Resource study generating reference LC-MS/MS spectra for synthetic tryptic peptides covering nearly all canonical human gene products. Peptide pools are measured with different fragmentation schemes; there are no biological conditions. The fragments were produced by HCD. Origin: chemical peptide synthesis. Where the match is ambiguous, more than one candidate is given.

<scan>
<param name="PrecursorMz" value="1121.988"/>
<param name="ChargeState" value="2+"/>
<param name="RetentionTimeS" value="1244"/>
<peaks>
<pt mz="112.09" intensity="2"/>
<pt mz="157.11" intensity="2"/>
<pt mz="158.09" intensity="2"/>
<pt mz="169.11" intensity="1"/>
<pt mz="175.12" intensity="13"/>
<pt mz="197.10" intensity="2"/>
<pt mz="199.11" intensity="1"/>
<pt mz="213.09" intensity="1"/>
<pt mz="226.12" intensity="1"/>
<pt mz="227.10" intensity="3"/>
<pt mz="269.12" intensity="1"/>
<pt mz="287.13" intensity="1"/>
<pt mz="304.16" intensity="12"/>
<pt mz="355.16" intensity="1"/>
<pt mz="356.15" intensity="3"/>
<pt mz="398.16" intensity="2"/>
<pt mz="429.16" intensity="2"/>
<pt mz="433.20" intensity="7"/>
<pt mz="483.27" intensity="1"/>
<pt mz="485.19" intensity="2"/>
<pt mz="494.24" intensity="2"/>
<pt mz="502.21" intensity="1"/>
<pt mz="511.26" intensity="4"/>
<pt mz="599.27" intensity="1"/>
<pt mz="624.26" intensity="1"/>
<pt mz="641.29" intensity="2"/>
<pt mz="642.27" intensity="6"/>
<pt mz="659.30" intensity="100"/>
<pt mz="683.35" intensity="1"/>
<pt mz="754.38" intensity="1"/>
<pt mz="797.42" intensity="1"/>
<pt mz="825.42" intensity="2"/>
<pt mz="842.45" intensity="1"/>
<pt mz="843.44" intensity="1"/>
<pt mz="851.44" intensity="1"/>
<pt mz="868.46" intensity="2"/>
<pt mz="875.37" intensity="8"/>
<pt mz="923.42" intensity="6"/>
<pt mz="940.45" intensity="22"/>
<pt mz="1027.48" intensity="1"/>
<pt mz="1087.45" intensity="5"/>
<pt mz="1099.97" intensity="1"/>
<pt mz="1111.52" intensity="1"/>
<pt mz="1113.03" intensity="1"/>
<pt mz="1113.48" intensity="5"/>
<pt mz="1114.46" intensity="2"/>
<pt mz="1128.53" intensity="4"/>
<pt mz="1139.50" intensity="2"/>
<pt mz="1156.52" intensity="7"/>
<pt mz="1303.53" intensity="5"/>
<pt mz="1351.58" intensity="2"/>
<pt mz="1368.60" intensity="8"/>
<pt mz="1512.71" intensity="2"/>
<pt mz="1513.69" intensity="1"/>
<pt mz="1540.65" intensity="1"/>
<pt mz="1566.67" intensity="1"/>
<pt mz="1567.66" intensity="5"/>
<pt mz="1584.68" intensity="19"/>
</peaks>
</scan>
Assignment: RGPAETAAADSEPDTDPEEER (almost certain, 99%)
Modified residues: none
Chemical formula: C89H139N27O41
Theoretical neutral mass: 2241.9622 Da
Share of listed intensity explained: 92%
Backbone bonds with an ion: 12 of 20
Observed mass: 2241.961 Da
Order taken from the database: R1-E5, T6-A7, P13-D14, T15-D16, P17-E18
Ions assigned: immonium R-NH3 at 112.09 | y1-H2O at 157.11 | y1-NH3 at 158.09 | y1 at 175.12 | b2-NH3 at 197.10 | int EP-CO at 199.11 | int PD at 213.09 | int GPA at 226.12 | int EP at 227.10 | y2-NH3 at 287.13 | y2 at 304.16 | int GPAE at 355.16 | int PEE at 356.15 | int DSEP at 429.16 | y3 at 433.20 | a5 at 483.27 | int PEEE at 485.19 | b5-NH3 at 494.24 | b5 at 511.26 | y5-H2O at 641.29 | y5-NH3 at 642.27 | y5 at 659.30 | b7 at 683.35 | b8 at 754.38 | a9 at 797.42 | b9 at 825.42 | y7 at 875.37 | b10-NH3 at 923.42 | b10 at 940.45 | b11 at 1027.48 | y9 at 1087.45 | parent-NH3^2 at 1113.48 | a12 at 1128.53 | b12-NH3 at 1139.50 | b12 at 1156.52 | y11 at 1303.53 | b14-NH3 at 1351.58 | b14 at 1368.60 | b16-H2O at 1566.67 | b16-NH3 at 1567.66 | b16 at 1584.68